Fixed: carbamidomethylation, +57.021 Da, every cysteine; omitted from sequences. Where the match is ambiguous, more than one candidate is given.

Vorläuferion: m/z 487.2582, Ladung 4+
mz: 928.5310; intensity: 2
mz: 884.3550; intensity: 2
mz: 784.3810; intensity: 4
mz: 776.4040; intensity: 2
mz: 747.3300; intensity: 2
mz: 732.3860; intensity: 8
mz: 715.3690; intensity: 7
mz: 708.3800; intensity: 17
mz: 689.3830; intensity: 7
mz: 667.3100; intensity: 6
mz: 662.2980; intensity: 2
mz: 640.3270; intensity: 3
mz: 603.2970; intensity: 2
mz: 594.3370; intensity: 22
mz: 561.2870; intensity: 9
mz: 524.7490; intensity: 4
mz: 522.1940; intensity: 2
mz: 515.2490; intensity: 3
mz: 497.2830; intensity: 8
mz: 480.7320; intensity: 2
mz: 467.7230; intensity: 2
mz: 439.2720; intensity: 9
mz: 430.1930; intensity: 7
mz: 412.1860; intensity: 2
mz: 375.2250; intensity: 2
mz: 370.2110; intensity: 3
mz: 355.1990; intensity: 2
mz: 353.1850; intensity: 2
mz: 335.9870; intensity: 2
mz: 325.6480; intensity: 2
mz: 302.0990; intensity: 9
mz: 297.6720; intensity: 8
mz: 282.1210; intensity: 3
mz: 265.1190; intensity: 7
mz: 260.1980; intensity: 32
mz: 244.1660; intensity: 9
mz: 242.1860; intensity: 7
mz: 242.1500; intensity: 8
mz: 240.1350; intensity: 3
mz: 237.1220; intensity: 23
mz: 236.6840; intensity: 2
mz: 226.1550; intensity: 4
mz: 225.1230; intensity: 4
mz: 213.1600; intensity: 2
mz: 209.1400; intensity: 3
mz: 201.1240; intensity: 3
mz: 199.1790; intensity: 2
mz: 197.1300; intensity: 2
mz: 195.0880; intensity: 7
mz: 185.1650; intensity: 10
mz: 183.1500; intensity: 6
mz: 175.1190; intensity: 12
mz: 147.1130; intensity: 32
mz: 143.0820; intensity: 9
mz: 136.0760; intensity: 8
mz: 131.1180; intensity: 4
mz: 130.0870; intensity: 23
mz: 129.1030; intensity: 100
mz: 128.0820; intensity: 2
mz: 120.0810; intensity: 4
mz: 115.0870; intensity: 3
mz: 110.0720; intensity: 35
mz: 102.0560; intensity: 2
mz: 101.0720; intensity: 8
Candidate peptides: {"KQGTHDVHGSPLKADDIK": "90%"}
Calculated mass: 1945.0017 Da
Mass error: +1.0 ppm
Matched intensity: 55%
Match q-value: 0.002
Protein's organism: Neurospora crassa
Residues the ladder does not order: K1-D6, V7-G9, S10-L12, A14-D15
Annotation:
immonium Q	101.0720
immonium H	110.0720
b2-H2O(2+)	120.0810
y1-H2O	129.1030
y1-NH3	130.0870
y1	147.1130
b2-NH3	240.1350
y2-H2O	242.1860
y2	260.1980
HGS internal	282.1210
ADD internal	302.0990
b6-NH3(2+)	325.6480
GSPL internal	355.1990
y3	375.2250
KADD internal	430.1930
b9(2+)	480.7320
b10-H2O(2+)	515.2490
y5	561.2870
PLKADD internal	640.3270
b6	667.3100
y6	689.3830

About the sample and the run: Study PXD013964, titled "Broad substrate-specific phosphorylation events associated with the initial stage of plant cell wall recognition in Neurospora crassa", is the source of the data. Taxon: Neurospora crassa. The study asks how Neurospora crassa changes protein phosphorylation in the first minutes after sensing plant cell wall-related sugars. Sucrose-grown wild-type mycelium was starved briefly, then shifted for 2 min to D-galacturonic acid plus L-rhamnose, D-glucose, D-xylose, cellobiose or glucomannodextrins, or kept for 1 h without carbon, with 4 biological replicates. Global proteome and IMAC-enriched phosphoproteome were measured label-free. Sample details: strain: FGSC 2489; genotype: wild type; medium: Vogel's salts, pre-grown on 2% sucrose; treatment: D-galacturonic acid + L-rhamnose; dose: 1 mM each; time: 2 minute. Digestion: trypsin. MS/MS acquired on Q Exactive.